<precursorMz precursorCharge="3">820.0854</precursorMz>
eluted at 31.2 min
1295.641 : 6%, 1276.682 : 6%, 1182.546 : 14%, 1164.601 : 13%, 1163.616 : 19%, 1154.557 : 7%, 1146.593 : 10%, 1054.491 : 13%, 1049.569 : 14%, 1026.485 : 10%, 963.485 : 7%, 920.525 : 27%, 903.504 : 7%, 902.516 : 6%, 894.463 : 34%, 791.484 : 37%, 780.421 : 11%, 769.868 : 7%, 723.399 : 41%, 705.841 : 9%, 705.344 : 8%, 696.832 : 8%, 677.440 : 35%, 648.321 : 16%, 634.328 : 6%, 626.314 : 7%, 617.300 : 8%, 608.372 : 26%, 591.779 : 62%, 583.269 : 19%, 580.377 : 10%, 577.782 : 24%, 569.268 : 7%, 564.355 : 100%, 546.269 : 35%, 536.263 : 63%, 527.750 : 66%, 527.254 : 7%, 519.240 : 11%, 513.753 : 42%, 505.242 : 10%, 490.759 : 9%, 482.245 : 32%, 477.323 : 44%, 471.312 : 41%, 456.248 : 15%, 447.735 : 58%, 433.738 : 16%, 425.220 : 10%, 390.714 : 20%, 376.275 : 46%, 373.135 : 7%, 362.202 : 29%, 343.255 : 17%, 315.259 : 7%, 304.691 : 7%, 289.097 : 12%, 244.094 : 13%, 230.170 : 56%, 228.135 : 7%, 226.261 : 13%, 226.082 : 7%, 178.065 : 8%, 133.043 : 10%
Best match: (tmt)-IQHN(deam)GNC(cam)QLNEENLSTK(tmt), probability 0.99
Chemical formula: C96[13C]8H170N28[15N]2O36S
Calculated mass: 2457.2324 Da
Mass error: +0.8 ppm
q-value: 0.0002
Protein: Splicing regulatory glutamine/lysine-rich protein 1 (SREK1, Q8WXA9)
Order not fixed by the main ion series: none
Peak identities:
m/z 133.043: immonium C(cam)
m/z 226.082: int(NE-H2O)
m/z 228.135: int(LN)
m/z 230.170: whole tag
m/z 244.094: int(NE)
m/z 289.097: int(C(cam)Q)
m/z 304.691: b3^2
m/z 315.259: a1
m/z 343.255: b1
m/z 362.202: b4^2
m/z 373.135: int(NEE)
m/z 376.275: y1
m/z 390.714: b5^2
m/z 447.735: b6^2
m/z 471.312: b2
m/z 477.323: y2
m/z 519.240: b7-NH3^2
m/z 527.750: b7^2
m/z 564.355: y3
m/z 580.377: a3
m/z 583.269: b8-NH3^2
m/z 591.779: b8^2
m/z 608.372: b3
m/z 648.321: b9^2
m/z 677.440: y4
m/z 696.832: b10-NH3^2
m/z 705.344: b10^2
m/z 705.841: b10^2+i
m/z 723.399: b4
m/z 769.868: b11^2
m/z 780.421: b5
m/z 791.484: y5
m/z 894.463: b6
m/z 902.516: y6-H2O
m/z 903.504: y6-NH3
m/z 920.525: y6
m/z 1049.569: y7
m/z 1054.491: b7
m/z 1146.593: y8-NH3
m/z 1154.557: a8
m/z 1163.616: y8
m/z 1182.546: b8
m/z 1276.682: y9
m/z 1295.641: b9

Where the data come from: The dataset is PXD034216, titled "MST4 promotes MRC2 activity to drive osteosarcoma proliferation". Organism(s): Homo sapiens. Recorded for this sample: strain: SaOS-2; material: osteosarcoma cells; tmt mix: MST4 overexpression and empty vector control, three replicates each. Proteins were proteolysed with trypsin. Mass spectrometer: Orbitrap Fusion. Fragmentation method: HCD.